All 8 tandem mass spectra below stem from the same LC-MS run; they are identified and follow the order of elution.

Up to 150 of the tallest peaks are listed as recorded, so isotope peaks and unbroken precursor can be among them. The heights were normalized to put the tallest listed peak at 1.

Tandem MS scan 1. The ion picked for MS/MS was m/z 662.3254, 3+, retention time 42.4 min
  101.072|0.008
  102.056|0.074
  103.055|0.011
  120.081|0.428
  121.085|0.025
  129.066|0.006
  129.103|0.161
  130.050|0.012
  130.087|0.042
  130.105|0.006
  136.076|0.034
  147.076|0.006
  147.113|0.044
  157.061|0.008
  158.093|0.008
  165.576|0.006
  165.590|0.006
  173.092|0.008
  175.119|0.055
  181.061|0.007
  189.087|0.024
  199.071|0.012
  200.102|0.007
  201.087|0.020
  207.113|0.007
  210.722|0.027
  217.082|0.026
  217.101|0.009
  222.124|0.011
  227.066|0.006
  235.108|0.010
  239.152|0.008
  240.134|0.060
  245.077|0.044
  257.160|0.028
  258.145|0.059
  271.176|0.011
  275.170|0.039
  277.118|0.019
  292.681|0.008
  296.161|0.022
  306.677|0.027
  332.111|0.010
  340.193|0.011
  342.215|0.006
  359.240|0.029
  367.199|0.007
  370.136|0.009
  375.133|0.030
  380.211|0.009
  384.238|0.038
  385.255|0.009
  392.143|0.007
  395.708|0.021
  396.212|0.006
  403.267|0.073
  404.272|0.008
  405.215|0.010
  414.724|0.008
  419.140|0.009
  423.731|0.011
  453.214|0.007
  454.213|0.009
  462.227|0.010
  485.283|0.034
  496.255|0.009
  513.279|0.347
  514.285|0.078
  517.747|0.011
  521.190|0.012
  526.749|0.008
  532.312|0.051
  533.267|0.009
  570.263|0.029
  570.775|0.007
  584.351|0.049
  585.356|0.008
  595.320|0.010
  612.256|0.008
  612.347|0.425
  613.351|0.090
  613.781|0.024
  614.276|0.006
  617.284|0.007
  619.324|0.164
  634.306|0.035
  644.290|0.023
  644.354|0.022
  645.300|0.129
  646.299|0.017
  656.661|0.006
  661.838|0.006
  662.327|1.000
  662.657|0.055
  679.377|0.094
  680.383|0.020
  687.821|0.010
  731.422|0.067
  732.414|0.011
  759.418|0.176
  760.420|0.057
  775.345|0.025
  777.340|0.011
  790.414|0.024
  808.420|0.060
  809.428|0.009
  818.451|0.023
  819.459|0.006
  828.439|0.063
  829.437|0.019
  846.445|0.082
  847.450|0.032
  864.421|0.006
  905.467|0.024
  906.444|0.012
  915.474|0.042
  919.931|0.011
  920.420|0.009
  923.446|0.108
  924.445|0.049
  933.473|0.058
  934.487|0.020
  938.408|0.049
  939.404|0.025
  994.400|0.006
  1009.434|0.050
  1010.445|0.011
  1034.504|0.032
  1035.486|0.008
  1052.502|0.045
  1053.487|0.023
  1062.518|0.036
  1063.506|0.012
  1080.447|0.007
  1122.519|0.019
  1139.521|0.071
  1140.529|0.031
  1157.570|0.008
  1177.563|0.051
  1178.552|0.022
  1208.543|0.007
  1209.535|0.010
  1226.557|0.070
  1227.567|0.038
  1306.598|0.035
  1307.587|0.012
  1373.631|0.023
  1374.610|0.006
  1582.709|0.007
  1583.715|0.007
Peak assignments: imm. Q at 101.07, imm. E at 102.06, imm. F at 120.08, imm. F 13C at 121.09, y1-H2O at 129.10, y1-NH3 at 130.09, y1-H2O 13C at 130.11, y1 at 147.11, int. SE-CO at 189.09, int. SE-H2O at 199.07, int. FS-CO at 207.11, int. SE at 217.08, int. ED-H2O at 227.07, int. FS at 235.11, int. ED at 245.08, y2-H2O at 257.16, y2-NH3 at 258.15, y2 at 275.17, int. EF at 277.12, b5²⁺ at 306.68, int. SED at 332.11, y5²⁺ at 340.19, b6²⁺ at 380.21, b3 at 384.24, y3-H2O at 385.26, int. DEF at 392.14, y6-H2O²⁺ at 395.71, y6-H2O²⁺ 13C at 396.21, y3 at 403.27, y3 13C at 404.27, int. FEK at 405.22, b7-H2O²⁺ at 414.72, int. SSED at 419.14, b7²⁺ at 423.73, y7²⁺ at 462.23, a4 at 485.28, b4-NH3 at 496.26, b4 at 513.28, b4 13C at 514.29, y8-H2O²⁺ at 517.75, int. EDEF at 521.19, y8²⁺ at 526.75, y4 at 532.31, y9²⁺ at 570.26, a5 at 584.35, a5 13C at 585.36, b5-NH3 at 595.32, b5 at 612.35, b5 13C at 613.35, y10²⁺ at 613.78, p³⁺ at 662.33, p³⁺ 13C at 662.66, y5 at 679.38, y5 13C at 680.38, a6 at 731.42, b6 at 759.42, b6 13C at 760.42, y6-H2O at 790.41, y6 at 808.42, y6 13C at 809.43, a7 at 818.45, a7 13C at 819.46, b7-H2O at 828.44, b7-H2O 13C at 829.44, b7 at 846.45, b7 13C at 847.45, b8-H2O at 915.47, b15²⁺ at 919.93, y7 at 923.45, y7 13C at 924.45, b8 at 933.47, y8 at 1052.50, b9 at 1062.52, y9 at 1139.52, y9 13C at 1140.53, b10 at 1177.56, y10-H2O at 1208.54, y10-NH3 at 1209.54, y10 at 1226.56, y10 13C at 1227.57, b11 at 1306.60, y11 at 1373.63, b13 at 1582.71, b13 13C at 1583.72
Top hit: RLNEVFSSEDEFEKQK - 99%

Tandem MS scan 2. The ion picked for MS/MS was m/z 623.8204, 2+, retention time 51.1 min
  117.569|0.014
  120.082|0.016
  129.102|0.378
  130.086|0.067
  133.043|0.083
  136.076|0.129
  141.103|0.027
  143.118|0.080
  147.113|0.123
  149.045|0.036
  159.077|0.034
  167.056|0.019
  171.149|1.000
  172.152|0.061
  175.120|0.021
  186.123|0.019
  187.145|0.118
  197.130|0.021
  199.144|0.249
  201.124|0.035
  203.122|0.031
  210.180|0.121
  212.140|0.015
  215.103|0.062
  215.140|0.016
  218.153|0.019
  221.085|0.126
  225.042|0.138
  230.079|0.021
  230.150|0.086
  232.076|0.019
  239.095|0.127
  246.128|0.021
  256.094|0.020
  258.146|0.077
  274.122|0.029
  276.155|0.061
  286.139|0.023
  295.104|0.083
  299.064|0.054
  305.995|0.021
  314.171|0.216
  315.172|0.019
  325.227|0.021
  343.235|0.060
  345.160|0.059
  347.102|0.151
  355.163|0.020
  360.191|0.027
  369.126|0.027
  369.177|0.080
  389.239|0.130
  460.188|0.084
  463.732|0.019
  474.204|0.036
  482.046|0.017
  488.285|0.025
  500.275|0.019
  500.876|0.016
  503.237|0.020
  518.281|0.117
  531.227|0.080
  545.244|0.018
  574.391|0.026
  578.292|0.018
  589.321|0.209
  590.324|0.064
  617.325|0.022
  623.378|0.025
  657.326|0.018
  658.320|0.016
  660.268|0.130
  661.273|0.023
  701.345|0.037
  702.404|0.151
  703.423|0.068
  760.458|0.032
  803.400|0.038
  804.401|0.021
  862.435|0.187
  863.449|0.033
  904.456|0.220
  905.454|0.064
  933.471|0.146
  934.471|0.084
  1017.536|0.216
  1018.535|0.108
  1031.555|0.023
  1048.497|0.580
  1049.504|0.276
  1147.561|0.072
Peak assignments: y1-H2O at 129.10, y1-NH3 at 130.09, imm. C(cam) at 133.04, y1 at 147.11, a2 at 171.15, a2 13C at 172.15, b2 at 199.14, int. VD at 215.10, int. AC[Carbamidomethyl] at 232.08, int. C[Carbamidomethyl]I-CO at 246.13, y2-H2O at 258.15, int. C[Carbamidomethyl]I at 274.12, y2 at 276.16, int. VDA at 286.14, b3 at 314.17, b3 13C at 315.17, int. AC[Carbamidomethyl]I at 345.16, int. DAC[Carbamidomethyl] at 347.10, y3 at 389.24, int. DAC[Carbamidomethyl]I at 460.19, int. C[Carbamidomethyl]IAE at 474.20, y4-H2O at 500.28, y4 at 518.28, b5 at 545.24, y5 at 589.32, y5 13C at 590.32, b6 at 658.32, y6 at 702.40, y7 at 862.44, y8 at 933.47, y8 13C at 934.47, y9 at 1048.50, y9 13C at 1049.50, y10 at 1147.56
Top hit: VVDAC[Carbamidomethyl]IAEIEK - 99%

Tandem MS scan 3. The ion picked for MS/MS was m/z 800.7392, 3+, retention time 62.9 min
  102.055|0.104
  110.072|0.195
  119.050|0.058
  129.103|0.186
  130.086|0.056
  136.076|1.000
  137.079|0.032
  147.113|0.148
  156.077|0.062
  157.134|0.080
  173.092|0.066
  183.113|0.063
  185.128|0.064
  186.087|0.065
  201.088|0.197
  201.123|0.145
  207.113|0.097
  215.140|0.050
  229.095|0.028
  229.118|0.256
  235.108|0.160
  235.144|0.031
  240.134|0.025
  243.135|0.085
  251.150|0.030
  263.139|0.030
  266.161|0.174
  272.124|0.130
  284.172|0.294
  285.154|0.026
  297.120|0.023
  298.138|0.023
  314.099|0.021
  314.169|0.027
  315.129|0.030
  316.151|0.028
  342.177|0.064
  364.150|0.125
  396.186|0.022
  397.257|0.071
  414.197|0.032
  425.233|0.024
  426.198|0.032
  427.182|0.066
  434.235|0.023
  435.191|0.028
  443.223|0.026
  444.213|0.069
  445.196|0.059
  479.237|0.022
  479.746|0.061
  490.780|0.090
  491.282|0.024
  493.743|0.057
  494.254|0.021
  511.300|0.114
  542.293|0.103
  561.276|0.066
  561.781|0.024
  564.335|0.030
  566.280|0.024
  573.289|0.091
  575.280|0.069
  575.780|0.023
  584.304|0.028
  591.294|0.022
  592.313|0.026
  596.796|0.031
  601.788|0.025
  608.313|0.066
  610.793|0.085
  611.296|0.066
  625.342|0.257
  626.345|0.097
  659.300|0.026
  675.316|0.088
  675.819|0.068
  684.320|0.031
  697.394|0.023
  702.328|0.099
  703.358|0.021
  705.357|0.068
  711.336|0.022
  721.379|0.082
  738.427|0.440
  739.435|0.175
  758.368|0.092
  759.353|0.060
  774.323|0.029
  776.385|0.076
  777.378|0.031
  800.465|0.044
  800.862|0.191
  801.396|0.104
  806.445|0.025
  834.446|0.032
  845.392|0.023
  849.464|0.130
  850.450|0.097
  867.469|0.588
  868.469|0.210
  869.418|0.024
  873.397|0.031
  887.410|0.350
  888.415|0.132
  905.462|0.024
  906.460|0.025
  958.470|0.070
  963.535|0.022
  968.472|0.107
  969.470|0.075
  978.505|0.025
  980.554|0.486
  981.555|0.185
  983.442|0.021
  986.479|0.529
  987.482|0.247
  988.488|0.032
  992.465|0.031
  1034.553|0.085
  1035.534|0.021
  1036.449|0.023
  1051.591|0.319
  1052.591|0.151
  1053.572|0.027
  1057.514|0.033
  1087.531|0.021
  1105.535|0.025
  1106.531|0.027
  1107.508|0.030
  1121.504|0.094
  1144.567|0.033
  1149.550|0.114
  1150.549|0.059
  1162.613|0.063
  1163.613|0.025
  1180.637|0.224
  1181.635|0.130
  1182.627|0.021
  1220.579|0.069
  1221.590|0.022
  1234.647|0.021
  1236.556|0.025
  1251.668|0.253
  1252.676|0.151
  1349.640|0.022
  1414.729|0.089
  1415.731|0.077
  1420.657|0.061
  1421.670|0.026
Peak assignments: imm. E at 102.06, imm. H at 110.07, y1-H2O at 129.10, y1-NH3 at 130.09, imm. Y at 136.08, imm. Y 13C at 137.08, y1 at 147.11, int. AL-CO at 157.13, int. AE-CO at 173.09, int. AL at 185.13, int. GQ at 186.09, int. AE at 201.09, a2 at 201.12, int. YA-CO at 207.11, int. LE-CO at 215.14, int. NN at 229.10, b2 at 229.12, int. YA at 235.11, int. VY-CO at 235.14, int. LE at 243.14, int. LH at 251.15, int. VY at 263.14, y2-H2O at 266.16, int. AEA at 272.12, y2 at 284.17, int. GQV at 285.15, int. EGQ-H2O at 297.12, b3-H2O at 298.14, int. EAL at 314.17, int. EGQ at 315.13, b3 at 316.15, int. LNN at 342.18, int. YAE at 364.15, y3 at 397.26, int. EGQV at 414.20, y7-H2O²⁺ at 425.23, b4-H2O at 427.18, y7²⁺ at 434.24, int. YAEA at 435.19, int. KEGQ at 443.22, b8²⁺ at 444.21, b4 at 445.20, int. NNLH at 479.24, y8²⁺ at 490.78, y8²⁺ 13C at 491.28, b9²⁺ at 493.74, y4 at 511.30, b5 at 573.29, b10²⁺ at 575.28, b10²⁺ 13C at 575.78, b11-H2O²⁺ at 601.79, y5-NH3 at 608.31, b11²⁺ at 610.79, b11²⁺ 13C at 611.30, y5 at 625.34, y5 13C at 626.35, b12²⁺ at 675.32, b12²⁺ 13C at 675.82, b6-H2O at 684.32, b6 at 702.33, y6 at 738.43, y6 13C at 739.44, b14-H2O²⁺ at 758.37, b7 at 759.35, y7-H2O at 849.46, y7-NH3 at 850.45, y7 at 867.47, y7 13C at 868.47, b8 at 887.41, b8 13C at 888.42, y16-H2O²⁺ at 905.46, y8-NH3 at 963.54, b9-H2O at 968.47, b9-H2O 13C at 969.47, y17²⁺ at 978.51, y8 at 980.55, y8 13C at 981.56, b9 at 986.48, b9 13C at 987.48, b9 13C2 at 988.49, y9 at 1051.59, y9 13C at 1052.59, b10 at 1149.55, b10 13C at 1150.55, y10-H2O at 1162.61, y10-H2O 13C at 1163.61, y10 at 1180.64, y10 13C at 1181.64, b11 at 1220.58, b11 13C at 1221.59, y11-NH3 at 1234.65, y11 at 1251.67, y11 13C at 1252.68, y12 at 1414.73, y12 13C at 1415.73, b13 at 1420.66, b13 13C at 1421.67
Top hit: IDSEKEGQVYAEALELNNLHK - 99%

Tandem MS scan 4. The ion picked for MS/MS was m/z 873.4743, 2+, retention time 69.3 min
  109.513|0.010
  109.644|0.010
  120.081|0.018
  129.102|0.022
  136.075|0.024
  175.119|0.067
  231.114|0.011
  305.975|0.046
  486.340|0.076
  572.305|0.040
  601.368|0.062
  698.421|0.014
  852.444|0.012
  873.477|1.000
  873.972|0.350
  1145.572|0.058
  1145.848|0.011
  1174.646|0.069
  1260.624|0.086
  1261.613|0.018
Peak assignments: imm. F at 120.08, y1 at 175.12, b2 at 231.11, y4 at 486.34, b5 at 572.31, y5 at 601.37, p²⁺ at 873.48, p²⁺ 13C at 873.97, b10 at 1145.57, y10 at 1174.65, b11 at 1260.62
Top hit: VMGQRPLTFDDVVIR - 90%

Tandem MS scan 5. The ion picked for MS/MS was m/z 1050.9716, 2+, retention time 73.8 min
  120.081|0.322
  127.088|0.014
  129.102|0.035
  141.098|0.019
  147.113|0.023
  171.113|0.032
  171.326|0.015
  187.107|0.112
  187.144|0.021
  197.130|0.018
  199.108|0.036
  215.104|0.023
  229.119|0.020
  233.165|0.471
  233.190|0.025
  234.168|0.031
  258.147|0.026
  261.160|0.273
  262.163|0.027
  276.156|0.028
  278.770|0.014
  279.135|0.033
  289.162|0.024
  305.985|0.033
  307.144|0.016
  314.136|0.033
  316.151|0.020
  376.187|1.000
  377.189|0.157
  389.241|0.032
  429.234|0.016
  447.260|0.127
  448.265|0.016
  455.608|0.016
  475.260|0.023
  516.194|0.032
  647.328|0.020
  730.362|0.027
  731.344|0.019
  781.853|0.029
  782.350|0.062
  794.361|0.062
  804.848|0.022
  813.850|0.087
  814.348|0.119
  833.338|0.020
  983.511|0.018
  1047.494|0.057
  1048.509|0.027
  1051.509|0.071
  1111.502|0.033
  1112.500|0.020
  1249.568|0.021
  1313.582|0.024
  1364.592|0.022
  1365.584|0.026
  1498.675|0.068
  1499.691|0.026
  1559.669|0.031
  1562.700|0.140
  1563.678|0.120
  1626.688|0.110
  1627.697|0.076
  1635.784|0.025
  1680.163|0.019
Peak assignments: imm. F at 120.08, y1-H2O at 129.10, y1 at 147.11, int. PT-CO at 171.11, int. DV-CO at 187.11, int. VP at 197.13, int. PT at 199.11, int. DV at 215.10, int. ID at 229.12, a2 at 233.17, a2 13C at 234.17, y2-H2O at 258.15, b2 at 261.16, b2 13C at 262.16, y2 at 276.16, int. PTD at 314.14, b3 at 376.19, b3 13C at 377.19, y3 at 389.24, a4 at 447.26, a4 13C at 448.27, b4 at 475.26, int. PTDSD at 516.19, y5 at 647.33, y6-CH4SO at 730.36, y14-CH4SO²⁺ at 781.85, y6 at 794.36, y14-H2O²⁺ at 804.85, y14²⁺ at 813.85, y14²⁺ 13C at 814.35, y9 at 1111.50, y9 13C at 1112.50, y11-CH4SO at 1249.57, y12-CH4SO at 1364.59, y12-CH4SO 13C at 1365.58, y14-CH4SO at 1562.70, y14 at 1626.69, y14 13C at 1627.70
Top hit: FIDVPTDSDGM[Oxidation]IM[Oxidation]EELEK - 99%

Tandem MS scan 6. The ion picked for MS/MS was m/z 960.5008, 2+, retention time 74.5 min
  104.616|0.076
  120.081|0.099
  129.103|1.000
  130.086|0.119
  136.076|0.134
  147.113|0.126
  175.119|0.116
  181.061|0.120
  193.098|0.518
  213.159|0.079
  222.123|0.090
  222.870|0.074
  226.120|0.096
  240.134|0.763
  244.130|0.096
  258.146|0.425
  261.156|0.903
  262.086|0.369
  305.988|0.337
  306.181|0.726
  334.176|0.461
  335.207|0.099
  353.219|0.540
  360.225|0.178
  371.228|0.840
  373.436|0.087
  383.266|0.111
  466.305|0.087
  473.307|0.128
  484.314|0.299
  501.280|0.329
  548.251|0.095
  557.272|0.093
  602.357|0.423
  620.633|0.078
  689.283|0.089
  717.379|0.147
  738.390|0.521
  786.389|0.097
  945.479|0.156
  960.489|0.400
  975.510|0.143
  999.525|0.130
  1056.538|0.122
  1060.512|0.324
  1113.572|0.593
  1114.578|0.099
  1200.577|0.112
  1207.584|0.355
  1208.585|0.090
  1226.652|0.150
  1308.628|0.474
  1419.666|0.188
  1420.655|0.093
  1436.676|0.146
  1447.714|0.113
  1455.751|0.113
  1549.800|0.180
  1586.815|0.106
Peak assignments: imm. F at 120.08, y1-H2O at 129.10, y1-NH3 at 130.09, y1 at 147.11, int. LV at 213.16, b2-H2O at 240.13, y2-NH3 at 244.13, b2 at 258.15, y2 at 261.16, b3-H2O at 353.22, y3 at 360.23, b3 at 371.23, b4-H2O at 466.31, y4 at 473.31, b4 at 484.31, y5 at 602.36, y6 at 717.38, y8 at 945.48, b8 at 975.51, y9 at 1060.51, y10 at 1207.58, y10 13C at 1208.59, y11 at 1308.63, y12-NH3 at 1419.67, y12 at 1436.68, b12 at 1447.71, y13 at 1549.80
Top hit: EKLIQTFDIDDELVNK - 99%

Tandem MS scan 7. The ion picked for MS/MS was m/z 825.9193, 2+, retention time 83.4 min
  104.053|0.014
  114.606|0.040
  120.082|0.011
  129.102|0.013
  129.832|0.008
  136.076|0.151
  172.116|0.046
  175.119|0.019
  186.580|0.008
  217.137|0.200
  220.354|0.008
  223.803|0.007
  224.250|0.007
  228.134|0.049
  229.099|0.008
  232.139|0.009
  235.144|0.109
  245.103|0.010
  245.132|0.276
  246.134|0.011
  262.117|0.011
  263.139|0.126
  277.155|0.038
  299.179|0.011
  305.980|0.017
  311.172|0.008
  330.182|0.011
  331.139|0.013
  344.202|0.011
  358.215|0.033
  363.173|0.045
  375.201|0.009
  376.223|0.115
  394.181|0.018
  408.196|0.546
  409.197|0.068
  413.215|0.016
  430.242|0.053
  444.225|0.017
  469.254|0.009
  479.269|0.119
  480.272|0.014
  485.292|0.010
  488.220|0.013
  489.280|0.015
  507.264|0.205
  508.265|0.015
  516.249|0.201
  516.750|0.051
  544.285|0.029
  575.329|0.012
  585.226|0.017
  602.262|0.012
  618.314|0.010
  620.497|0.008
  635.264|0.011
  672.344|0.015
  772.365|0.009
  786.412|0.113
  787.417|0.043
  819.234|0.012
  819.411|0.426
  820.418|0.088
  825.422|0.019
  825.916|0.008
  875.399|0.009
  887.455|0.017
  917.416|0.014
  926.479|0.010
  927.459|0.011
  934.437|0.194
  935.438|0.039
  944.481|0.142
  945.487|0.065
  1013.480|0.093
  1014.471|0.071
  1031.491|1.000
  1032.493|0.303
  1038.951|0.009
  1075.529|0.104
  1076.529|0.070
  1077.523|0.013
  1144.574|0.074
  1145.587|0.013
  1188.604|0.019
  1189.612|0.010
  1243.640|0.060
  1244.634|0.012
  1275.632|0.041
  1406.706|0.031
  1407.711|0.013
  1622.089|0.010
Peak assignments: imm. M at 104.05, imm. F at 120.08, imm. Y at 136.08, y1 at 175.12, a2 at 217.14, y2 at 232.14, int. YV-CO at 235.14, b2 at 245.13, b2 13C at 246.13, int. YV at 263.14, int. IY at 277.16, int. IYV at 376.22, b3 at 408.20, b3 13C at 409.20, y4-NH3 at 413.22, y4 at 430.24, a4 at 479.27, a4 13C at 480.27, b4 at 507.26, b4 13C at 508.27, y9²⁺ at 516.25, y9²⁺ 13C at 516.75, y5 at 544.29, int. PDFQN at 602.26, y6 at 672.34, y7 at 819.41, y7 13C at 820.42, p²⁺ at 825.92, y8-NH3 at 917.42, y8 at 934.44, y8 13C at 935.44, y9-H2O at 1013.48, y9-NH3 at 1014.47, y9 at 1031.49, y9 13C at 1032.49, y10 at 1144.57, y10 13C at 1145.59, y11 at 1243.64, y11 13C at 1244.63, y12 at 1406.71, y12 13C at 1407.71
Top hit: MIYVIPDFQNPTGR - 99%

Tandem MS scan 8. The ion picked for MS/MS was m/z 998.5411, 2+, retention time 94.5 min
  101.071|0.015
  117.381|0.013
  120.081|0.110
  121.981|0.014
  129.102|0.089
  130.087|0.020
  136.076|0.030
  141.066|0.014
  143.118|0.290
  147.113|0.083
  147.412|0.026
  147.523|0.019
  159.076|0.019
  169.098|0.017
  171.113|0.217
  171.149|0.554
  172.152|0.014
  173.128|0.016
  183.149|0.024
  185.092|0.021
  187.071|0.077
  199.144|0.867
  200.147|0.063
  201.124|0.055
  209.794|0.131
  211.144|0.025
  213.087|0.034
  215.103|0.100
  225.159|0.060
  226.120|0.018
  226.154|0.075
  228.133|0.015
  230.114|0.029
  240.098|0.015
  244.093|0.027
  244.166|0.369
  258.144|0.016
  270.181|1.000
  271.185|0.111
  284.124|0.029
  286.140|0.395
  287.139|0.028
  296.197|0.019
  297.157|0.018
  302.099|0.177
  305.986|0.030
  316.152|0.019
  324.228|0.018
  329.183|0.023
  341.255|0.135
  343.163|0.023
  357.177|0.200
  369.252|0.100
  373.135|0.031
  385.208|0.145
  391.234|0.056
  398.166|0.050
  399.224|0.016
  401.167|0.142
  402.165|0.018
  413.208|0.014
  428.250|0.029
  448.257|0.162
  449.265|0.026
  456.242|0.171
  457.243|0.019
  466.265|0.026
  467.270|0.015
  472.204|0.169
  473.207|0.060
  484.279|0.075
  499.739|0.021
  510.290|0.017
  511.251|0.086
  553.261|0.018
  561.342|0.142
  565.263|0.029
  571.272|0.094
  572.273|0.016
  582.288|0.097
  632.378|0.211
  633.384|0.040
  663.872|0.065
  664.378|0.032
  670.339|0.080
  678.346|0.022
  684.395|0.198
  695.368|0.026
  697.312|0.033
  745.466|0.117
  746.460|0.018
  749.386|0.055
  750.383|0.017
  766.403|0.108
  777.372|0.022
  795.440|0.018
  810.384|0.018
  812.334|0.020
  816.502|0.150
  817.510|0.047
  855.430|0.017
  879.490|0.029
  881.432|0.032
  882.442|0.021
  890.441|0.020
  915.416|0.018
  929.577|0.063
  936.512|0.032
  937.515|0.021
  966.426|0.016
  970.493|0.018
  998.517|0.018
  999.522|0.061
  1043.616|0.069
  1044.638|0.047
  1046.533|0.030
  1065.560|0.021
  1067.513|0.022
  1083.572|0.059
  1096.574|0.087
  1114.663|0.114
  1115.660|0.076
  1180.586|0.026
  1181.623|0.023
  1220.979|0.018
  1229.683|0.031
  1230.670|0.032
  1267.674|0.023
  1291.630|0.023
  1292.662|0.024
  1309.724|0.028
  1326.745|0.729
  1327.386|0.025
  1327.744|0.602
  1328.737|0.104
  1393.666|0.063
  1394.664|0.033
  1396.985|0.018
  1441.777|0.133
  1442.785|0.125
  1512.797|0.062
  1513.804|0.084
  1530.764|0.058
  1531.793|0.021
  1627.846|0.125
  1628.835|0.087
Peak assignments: imm. F at 120.08, y1-H2O at 129.10, y1-NH3 at 130.09, int. VA-CO at 143.12, y1 at 147.11, int. DA-CO at 159.08, int. VA at 171.11, a2 at 171.15, a2 13C at 172.15, int. DP-CO at 185.09, int. DA at 187.07, b2 at 199.14, b2 13C at 200.15, int. DP at 213.09, int. VD at 215.10, y2-H2O at 226.15, int. NL at 228.13, y2 at 244.17, b3 at 270.18, b3 13C at 271.19, int. ADP at 284.12, int. AVD at 286.14, int. DAD at 302.10, a4 at 341.26, int. AVDA at 357.18, b4 at 369.25, int. VAVD at 385.21, y3 at 391.23, int. PDAN at 398.17, int. VDAD at 401.17, y4 at 448.26, y4 13C at 449.27, b5-H2O at 466.27, b5-H2O 13C at 467.27, b5 at 484.28, int. PDANL at 511.25, y5 at 561.34, int. PDANLA at 582.29, y6 at 632.38, y6 13C at 633.38, y13²⁺ at 663.87, y13²⁺ 13C at 664.38, b7 at 670.34, y7 at 745.47, b8-H2O at 749.39, b8-H2O 13C at 750.38, y8 at 816.50, y8 13C at 817.51, y17-NH3²⁺ at 855.43, y9 at 929.58, y10 at 1043.62, b11 at 1067.51, y11 at 1114.66, y11 13C at 1115.66, b12 at 1180.59, y12 at 1229.68, y13-NH3 at 1309.72, y13 at 1326.75, y13 13C at 1327.74, y13 13C2 at 1328.74, y14 at 1441.78, y14 13C at 1442.79, y15 at 1512.80, y15 13C at 1513.80, b16-NH3 at 1531.79, y16 at 1627.85
Top hit: VVAVDADPDANLALALGFPK - 99%

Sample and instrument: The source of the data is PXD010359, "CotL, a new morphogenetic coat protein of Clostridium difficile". Sample source (organism): Clostridioides difficile 630. Peptides were produced with trypsin as the protease. MS instrument: Q Exactive HF | fragmentation: HCD.